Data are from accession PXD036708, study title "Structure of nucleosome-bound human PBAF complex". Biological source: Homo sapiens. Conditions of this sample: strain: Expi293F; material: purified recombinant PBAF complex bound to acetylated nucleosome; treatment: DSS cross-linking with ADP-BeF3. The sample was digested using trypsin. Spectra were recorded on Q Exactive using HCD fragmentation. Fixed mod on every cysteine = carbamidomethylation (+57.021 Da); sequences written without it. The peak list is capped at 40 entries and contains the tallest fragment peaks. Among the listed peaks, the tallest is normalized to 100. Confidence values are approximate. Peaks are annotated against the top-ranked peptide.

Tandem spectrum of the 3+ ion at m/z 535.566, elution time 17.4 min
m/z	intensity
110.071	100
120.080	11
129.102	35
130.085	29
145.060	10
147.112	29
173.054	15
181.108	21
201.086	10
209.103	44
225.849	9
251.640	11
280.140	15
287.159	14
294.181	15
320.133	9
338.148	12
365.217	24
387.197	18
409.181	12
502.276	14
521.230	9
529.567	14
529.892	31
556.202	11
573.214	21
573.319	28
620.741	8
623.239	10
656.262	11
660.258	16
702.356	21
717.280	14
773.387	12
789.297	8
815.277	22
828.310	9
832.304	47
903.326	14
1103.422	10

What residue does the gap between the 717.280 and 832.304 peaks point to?
The gap is 115.024, which matches aspartate (D), residue mass 115.027.

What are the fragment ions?
147.112 y1 +K; 294.181 y2 +F; 365.217 y3 +A; 502.276 y4 +H; 251.640 y4^2; 573.319 y5 +A; 287.159 y5^2; 702.356 y6 +E; 773.387 y7 +A; 387.197 y7^2; 173.054 b1 +(carb)-E; 660.258 b5; 717.280 b6 +G; 832.304 b7 +D; 903.326 b8 +A; 1103.422 b10 +EA; 620.741 b11^2 +H; 656.262 b12^2 +A; 129.102 y1-H2O; 130.085 y1-NH3; 556.202 b4-NH3; 815.277 b7-NH3; 145.060 a1; 529.567 p-H2O^3; 529.892 p-NH3^3; 181.108 int(AH-CO); 201.086 int(AE); 209.103 int(AH); 280.140 int(AHA); 409.181 int(AEAH); 110.071 imm(H); 120.080 imm(F)

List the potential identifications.
1. (carb)-EREDSGDAEAHAFK (very likely, 90%)